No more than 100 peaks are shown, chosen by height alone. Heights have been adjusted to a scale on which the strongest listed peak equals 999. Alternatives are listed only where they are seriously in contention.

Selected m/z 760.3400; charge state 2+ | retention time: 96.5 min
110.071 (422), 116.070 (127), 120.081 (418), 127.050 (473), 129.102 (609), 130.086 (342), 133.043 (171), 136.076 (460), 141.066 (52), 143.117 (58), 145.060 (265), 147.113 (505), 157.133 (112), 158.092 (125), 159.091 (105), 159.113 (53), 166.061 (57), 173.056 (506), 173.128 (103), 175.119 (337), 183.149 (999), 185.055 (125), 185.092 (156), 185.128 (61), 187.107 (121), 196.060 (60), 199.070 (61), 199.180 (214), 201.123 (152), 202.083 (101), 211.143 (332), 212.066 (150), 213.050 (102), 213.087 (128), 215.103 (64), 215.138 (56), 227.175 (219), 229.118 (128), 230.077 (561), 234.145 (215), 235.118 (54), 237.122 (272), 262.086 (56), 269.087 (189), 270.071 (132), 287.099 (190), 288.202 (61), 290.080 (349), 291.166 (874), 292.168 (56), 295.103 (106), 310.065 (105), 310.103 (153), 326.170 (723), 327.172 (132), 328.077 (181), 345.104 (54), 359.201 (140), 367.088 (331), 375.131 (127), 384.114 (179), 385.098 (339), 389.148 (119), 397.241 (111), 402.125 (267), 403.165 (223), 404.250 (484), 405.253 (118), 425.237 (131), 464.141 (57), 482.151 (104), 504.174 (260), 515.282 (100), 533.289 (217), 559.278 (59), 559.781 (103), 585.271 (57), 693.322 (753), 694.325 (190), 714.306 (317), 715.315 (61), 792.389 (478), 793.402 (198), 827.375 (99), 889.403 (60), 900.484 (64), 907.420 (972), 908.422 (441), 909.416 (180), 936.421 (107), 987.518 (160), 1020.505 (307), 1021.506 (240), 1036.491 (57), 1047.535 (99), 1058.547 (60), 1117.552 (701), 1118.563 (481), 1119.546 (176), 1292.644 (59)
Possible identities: {"GDNDPIDVC[Carbamidomethyl]EIGSK with an M+1 precursor": "very likely"}
Modifications: carbamidomethylation on C9
Chemical formula: C61H99N17O26S
Share of listed intensity explained: 55%
What each peak is: 147.11 is y1, 234.15 is y2, 291.17 is y3, 404.25 is y4, 533.29 is y5, 693.32 is y6, 792.39 is y7, 907.42 is y8, 1020.51 is y9, 1117.55 is y10, 559.28 is y10++, 173.06 is b2, 287.10 is b3, 402.13 is b4, 129.10 is y1-H2O, 130.09 is y1-NH3, 515.28 is y5-H2O, 889.40 is y8-H2O, 269.09 is b3-H2O, 270.07 is b3-NH3, 384.11 is b4-H2O, 385.10 is b4-NH3, 482.15 is b5-NH3, 145.06 is a2, 326.17 is int. DPI, 345.10 is int. DND, 375.13 is int. DVC[Carbamidomethyl], 389.15 is int. VC[Carbamidomethyl]E, 403.17 is int. C[Carbamidomethyl]EI, 425.24 is int. PIDV, 504.17 is int. DVC[Carbamidomethyl]E, 585.27 is int. PIDVC[Carbamidomethyl], 133.04 is immonium C(cam), 292.17 is y3 iso1, 327.17 is int. DPI iso1, 405.25 is y4 iso1, 559.78 is y10++ iso1, 694.33 is y6 iso1, 908.42 is y8 iso1, 1021.51 is y9 iso1, 1118.56 is y10 iso1

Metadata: Species of origin: Homo sapiens. MS2 fragmentation method: HCD.